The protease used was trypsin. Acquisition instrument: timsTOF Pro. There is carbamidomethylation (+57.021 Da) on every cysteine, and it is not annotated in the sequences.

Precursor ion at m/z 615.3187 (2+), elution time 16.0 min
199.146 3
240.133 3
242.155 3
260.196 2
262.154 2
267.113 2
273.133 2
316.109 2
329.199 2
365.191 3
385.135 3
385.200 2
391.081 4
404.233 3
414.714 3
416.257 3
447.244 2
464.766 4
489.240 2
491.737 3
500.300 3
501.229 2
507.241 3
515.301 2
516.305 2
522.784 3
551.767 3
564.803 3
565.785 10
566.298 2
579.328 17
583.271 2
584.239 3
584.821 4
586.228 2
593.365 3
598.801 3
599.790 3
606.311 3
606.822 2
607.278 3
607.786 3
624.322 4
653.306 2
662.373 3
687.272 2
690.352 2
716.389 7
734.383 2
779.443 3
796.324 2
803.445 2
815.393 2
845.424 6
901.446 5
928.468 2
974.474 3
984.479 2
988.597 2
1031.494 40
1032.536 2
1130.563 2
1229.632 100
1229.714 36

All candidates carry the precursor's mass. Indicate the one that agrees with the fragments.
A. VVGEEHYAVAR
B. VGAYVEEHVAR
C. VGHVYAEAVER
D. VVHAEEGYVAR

A
Matched b and y ions: 10 for A, 3 for B, 2 for C and 5 for D.

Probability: 99%
Interpreted peaks:
* 1229.632 = p
* 1031.494 = y(9)
* 579.328 = y(5)
* 565.785 = y(10)++
* 716.389 = y(6)
* 845.424 = y(7)
* 507.241 = y(9)-H2O++
* 974.474 = y(8)
* 606.311 = p-H2O++
* 199.146 = b(2)
* 416.257 = y(4)
* 1130.563 = y(10)
* 984.479 = b(9)